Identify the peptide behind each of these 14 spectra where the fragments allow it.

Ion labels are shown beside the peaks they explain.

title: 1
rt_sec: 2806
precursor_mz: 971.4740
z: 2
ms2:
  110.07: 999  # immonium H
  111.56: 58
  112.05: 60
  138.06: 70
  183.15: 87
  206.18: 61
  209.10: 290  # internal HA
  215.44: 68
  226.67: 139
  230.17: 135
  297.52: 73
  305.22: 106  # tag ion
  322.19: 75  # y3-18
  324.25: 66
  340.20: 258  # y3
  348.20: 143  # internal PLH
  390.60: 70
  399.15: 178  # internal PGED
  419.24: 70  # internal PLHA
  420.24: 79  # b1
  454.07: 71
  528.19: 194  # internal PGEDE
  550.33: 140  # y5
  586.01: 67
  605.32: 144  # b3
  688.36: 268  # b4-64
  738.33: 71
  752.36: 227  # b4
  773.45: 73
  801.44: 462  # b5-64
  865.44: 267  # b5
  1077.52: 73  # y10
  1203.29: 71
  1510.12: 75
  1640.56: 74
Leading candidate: [+304.2071]-DGQM[+15.9949]LPGEDEPLHAL
Estimated probability: 85%
Intensity explained: 74%
Cleavage: one end was not made by the enzyme
Residues the ladder does not order: G2-Q3, P6-E10, P11-L12, H13-L15

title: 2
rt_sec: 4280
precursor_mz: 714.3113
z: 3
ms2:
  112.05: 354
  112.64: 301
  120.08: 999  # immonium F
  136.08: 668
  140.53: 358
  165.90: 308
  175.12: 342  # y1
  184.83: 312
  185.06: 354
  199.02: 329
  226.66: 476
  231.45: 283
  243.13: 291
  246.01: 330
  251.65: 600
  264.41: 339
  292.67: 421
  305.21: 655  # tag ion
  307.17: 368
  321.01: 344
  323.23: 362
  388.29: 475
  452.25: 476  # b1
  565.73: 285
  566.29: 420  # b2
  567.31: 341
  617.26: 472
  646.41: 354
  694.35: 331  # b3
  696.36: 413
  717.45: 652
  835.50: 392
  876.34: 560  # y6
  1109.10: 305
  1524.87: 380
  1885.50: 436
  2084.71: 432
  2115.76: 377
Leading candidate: [+304.2071]-M[+15.9949]NQVEDEVFEEFC[+45.9877]R
Estimated probability: 60%

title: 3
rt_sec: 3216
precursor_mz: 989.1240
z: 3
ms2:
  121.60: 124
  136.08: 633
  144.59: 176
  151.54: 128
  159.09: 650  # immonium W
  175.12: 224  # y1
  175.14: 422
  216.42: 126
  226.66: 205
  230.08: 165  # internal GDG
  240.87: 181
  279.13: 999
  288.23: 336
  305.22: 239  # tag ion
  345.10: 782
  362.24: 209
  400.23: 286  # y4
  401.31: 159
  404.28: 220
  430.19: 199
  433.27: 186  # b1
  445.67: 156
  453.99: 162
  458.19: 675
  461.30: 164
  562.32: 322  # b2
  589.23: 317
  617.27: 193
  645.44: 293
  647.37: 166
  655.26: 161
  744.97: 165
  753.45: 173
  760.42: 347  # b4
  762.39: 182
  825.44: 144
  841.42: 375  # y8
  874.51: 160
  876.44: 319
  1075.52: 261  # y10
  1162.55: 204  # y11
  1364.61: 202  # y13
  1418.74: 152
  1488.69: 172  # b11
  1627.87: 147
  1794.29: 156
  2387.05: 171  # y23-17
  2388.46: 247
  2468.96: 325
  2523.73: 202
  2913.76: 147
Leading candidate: [+304.2071]-QEPTPEGDGSWISDSFSPESQPGAR
Estimated probability: 90%
Intensity explained: 28%
Cleavage: one end was not made by the enzyme
Residues the ladder does not order: P3-T4, P5-W11, S13-D14, F16-S17, P18-Q21, P22-A24

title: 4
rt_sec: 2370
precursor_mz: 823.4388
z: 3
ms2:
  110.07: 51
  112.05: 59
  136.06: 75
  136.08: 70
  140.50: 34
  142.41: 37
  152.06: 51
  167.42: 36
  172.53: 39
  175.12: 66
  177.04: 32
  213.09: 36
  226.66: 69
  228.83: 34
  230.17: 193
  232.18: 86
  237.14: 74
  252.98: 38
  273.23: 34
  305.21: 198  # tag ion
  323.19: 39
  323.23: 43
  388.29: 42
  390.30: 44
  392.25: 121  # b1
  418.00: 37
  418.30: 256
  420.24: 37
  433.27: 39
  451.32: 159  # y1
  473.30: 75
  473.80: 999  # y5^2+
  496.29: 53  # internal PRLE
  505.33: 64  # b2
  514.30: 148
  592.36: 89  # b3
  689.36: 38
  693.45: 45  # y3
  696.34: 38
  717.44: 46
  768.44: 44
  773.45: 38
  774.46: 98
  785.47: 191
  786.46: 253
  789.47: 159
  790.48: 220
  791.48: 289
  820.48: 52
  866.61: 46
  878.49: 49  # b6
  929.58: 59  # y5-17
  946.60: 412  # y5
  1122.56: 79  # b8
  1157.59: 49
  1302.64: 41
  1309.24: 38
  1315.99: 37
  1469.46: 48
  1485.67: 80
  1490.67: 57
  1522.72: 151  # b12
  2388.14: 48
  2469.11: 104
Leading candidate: [+304.2071]-SLSGTQEDGLDDPRLEK[+304.2071]
Estimated probability: 99%
Intensity explained: 39%
Cleavage: one end was not made by the enzyme
Residues the ladder does not order: G4-Q6, E7-D8, G9-D12, P13-R14, L15-E16

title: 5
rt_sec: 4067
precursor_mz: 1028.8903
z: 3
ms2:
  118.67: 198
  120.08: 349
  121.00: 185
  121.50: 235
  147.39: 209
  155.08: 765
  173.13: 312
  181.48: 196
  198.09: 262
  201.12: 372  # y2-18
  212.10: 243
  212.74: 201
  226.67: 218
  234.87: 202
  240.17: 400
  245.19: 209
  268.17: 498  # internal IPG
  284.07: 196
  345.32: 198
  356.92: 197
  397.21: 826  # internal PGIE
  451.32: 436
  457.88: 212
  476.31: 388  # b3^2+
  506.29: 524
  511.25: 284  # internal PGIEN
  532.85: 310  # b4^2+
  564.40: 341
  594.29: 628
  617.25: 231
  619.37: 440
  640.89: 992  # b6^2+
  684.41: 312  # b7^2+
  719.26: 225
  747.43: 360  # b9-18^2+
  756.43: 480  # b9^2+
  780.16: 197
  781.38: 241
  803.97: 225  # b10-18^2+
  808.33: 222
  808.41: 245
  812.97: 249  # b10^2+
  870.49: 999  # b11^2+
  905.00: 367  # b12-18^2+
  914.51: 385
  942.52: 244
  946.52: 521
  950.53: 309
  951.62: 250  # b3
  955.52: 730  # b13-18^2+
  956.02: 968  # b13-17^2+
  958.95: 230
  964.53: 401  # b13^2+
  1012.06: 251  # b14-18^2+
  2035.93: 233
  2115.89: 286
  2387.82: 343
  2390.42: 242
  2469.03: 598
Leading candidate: [+304.2071]-DK[+304.2071]VLTDSGSLDSTIPGIENTITVT
Estimated probability: 90%
Intensity explained: 43%
Cleavage: one end was not made by the enzyme
Residues the ladder does not order: D1-V3, T5-D6, G8-S9, S12-T13, I14-T24

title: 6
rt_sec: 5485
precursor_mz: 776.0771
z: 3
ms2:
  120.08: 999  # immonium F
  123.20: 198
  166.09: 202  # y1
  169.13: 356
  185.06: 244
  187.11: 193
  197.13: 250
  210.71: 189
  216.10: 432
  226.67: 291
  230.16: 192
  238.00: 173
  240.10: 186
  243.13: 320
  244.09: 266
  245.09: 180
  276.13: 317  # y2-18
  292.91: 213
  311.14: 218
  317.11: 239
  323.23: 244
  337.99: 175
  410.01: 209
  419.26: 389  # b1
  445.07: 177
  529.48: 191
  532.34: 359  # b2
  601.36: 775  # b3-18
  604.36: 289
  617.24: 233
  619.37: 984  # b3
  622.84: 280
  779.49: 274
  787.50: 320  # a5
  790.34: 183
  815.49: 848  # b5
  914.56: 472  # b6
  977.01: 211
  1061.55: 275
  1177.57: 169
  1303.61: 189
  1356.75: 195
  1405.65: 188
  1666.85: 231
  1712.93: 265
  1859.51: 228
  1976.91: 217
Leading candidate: [+304.2071]-NLSPVVSNELLEQAFSQF
Estimated probability: 90%
Intensity explained: 40%
Cleavage: one end was not made by the enzyme
Residues the ladder does not order: P4-V5, S7-Q17

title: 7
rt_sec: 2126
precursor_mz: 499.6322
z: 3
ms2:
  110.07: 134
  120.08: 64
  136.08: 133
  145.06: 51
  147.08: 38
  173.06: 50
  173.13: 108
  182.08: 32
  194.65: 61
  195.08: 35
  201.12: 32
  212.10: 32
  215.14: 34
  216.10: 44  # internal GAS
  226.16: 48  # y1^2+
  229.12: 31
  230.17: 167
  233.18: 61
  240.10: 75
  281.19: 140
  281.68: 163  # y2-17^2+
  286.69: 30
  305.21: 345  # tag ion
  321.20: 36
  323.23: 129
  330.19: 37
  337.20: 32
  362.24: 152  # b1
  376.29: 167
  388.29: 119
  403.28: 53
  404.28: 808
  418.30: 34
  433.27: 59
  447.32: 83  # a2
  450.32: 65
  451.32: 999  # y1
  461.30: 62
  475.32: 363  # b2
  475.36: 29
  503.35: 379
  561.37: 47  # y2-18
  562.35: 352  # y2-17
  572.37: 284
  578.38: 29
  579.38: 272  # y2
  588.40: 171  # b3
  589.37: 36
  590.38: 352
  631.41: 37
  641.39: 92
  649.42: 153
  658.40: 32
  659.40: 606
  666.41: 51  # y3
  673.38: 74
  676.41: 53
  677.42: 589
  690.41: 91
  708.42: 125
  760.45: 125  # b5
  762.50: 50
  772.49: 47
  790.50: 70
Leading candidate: [+304.2071]-GLLN[+0.9840]GASQK[+304.2071]
Estimated probability: 98%
Intensity explained: 35%
Residues the ladder does not order: N4-G5

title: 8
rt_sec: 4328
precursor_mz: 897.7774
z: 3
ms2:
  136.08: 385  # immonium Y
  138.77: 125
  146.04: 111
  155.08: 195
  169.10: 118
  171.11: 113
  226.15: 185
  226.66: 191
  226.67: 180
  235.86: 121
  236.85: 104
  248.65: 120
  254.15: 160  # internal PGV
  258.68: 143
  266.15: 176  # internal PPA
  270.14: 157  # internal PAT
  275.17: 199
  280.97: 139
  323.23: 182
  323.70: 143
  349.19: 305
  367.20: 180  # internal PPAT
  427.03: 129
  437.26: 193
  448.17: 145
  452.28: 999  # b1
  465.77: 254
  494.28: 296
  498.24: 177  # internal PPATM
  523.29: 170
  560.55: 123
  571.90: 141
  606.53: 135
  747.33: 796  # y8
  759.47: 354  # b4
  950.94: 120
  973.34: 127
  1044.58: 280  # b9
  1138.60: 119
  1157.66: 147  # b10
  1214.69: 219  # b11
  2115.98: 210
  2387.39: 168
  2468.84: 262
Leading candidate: [+304.2071]-FPPLGGGGGIGYEANPGVPPATMSGS
Estimated probability: 60%

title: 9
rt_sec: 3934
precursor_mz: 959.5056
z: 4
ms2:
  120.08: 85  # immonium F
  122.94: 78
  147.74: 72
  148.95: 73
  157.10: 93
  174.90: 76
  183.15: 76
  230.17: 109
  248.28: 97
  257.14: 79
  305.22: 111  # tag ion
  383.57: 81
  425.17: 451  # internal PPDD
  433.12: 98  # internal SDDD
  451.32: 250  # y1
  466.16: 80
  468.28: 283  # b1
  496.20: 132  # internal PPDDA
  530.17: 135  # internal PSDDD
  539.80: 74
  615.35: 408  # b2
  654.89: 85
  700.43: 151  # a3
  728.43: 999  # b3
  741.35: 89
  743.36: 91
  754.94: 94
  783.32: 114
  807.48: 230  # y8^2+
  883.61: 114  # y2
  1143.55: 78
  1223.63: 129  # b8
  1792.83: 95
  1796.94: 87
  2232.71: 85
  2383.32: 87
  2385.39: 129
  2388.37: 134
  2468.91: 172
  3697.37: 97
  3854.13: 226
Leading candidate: [+304.2071]-YFLPPDDAVPSDDDLGTVPDYNQLK[+304.2071]K[+304.2071]
Estimated probability: 90%
Intensity explained: 57%
Cleavage: one end was not made by the enzyme
Residues the ladder does not order: P4-A8, V9-V18, P19-L24

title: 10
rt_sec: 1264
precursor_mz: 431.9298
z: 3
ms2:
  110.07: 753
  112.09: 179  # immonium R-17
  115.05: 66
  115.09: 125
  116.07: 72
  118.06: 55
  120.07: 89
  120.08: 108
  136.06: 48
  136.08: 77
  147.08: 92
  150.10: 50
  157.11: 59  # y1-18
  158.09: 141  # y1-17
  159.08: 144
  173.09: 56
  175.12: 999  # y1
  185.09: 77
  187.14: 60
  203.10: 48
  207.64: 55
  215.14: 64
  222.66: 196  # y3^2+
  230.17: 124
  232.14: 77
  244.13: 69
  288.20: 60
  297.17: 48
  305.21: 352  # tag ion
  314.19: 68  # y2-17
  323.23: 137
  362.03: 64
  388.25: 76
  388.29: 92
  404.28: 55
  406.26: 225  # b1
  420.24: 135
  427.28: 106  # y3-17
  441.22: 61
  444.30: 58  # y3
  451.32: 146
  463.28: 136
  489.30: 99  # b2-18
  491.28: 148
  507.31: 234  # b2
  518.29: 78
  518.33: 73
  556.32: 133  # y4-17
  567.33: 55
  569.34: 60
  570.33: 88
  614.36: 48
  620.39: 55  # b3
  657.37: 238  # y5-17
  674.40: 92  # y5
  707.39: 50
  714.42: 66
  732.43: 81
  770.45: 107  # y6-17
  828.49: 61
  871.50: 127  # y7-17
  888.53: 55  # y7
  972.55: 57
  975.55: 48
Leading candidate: [+304.2071]-TTLTELRR
Estimated probability: 98%
Intensity explained: 45%
Cleavage: one end was not made by the enzyme
Residues the ladder does not order: T4-E5, L6-R7

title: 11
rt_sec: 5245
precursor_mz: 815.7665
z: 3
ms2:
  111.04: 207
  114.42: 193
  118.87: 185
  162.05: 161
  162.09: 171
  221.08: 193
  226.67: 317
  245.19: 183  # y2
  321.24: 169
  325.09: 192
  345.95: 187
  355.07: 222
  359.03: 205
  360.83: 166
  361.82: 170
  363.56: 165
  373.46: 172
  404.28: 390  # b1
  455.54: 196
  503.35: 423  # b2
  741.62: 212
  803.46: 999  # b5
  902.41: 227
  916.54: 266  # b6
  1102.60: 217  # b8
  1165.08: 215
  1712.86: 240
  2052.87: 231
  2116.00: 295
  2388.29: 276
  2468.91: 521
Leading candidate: [+304.2071]-VVQGDIGEANEDVTQIVEIL
Estimated probability: 90%
Intensity explained: 31%
Cleavage: one end was not made by the enzyme
Residues the ladder does not order: Q3-D5, G7-E8, A9-E18

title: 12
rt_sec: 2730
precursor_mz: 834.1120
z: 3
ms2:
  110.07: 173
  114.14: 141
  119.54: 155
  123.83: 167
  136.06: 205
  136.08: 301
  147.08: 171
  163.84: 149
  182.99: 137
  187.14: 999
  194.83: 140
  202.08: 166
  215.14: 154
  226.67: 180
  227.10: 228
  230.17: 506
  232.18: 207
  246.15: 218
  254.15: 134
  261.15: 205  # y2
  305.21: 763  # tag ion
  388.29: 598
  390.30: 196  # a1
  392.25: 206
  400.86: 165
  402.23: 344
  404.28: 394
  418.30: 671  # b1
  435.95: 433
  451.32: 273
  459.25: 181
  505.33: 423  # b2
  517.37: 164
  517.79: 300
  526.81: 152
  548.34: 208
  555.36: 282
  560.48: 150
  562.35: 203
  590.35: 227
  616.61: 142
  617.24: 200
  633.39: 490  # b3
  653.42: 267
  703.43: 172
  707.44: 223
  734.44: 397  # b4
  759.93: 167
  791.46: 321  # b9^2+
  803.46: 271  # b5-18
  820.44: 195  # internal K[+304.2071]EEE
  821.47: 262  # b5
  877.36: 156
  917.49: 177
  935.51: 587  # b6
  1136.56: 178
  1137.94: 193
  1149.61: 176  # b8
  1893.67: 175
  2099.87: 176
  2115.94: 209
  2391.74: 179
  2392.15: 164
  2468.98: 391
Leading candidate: [+304.2071]-LSQTSNVDK[+304.2071]EEEAVTIE
Estimated probability: 99%
Intensity explained: 29%
Cleavage: one end was not made by the enzyme
Residues the ladder does not order: V7-D8, E10-T15, I16-E17

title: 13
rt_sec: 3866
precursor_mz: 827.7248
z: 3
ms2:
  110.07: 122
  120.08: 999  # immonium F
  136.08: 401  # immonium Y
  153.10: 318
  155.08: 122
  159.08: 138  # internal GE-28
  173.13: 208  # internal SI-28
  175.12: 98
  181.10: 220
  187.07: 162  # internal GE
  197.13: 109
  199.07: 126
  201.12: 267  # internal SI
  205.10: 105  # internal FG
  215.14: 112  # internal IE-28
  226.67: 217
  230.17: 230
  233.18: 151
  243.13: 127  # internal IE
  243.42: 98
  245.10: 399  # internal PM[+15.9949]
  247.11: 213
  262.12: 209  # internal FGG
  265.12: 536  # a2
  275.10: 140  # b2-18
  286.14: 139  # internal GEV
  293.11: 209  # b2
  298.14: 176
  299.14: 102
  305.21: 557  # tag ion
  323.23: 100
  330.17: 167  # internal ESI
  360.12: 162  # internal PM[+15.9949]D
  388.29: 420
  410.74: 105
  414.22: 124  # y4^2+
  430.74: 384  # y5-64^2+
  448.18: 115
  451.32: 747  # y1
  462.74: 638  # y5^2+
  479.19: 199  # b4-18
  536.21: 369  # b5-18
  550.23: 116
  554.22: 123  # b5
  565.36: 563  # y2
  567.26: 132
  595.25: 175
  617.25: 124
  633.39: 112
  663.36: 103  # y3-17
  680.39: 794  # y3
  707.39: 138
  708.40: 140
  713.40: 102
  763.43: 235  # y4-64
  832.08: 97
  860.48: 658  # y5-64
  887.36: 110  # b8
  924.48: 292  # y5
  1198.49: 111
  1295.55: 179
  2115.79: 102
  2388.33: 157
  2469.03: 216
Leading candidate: EYFGGFGEVESIELPM[+15.9949]DNK[+304.2071]
Estimated probability: 90%
Intensity explained: 68%
Residues the ladder does not order: E1-Y2, F3-G5, F6-E8, V9-L14

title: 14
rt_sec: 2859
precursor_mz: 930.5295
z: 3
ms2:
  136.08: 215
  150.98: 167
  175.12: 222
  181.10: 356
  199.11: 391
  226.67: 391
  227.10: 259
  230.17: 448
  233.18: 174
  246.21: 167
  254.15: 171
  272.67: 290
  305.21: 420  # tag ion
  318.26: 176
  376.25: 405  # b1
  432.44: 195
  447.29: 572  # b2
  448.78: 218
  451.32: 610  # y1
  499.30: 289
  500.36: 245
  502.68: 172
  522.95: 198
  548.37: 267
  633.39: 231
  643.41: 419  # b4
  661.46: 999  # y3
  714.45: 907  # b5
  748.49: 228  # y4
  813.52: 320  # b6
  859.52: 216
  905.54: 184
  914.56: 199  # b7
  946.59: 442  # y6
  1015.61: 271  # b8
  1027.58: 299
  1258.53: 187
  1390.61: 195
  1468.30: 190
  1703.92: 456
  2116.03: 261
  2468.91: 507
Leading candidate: [+304.2071]-AAPVAVTTPTVSSGQATPTSPIK[+304.2071]
Estimated probability: 99%
Intensity explained: 43%
Cleavage: one end was not made by the enzyme
Residues the ladder does not order: P3-V4, P9-T17, P18-T19, P21-I22

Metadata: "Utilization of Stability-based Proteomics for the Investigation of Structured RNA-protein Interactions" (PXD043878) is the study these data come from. The biological material was derived from Homo sapiens. The sample: strain: LNCaP; material: nuclear lysate. enzyme=trypsin. Instrument = Orbitrap Exploris 480; fragmentation = HCD.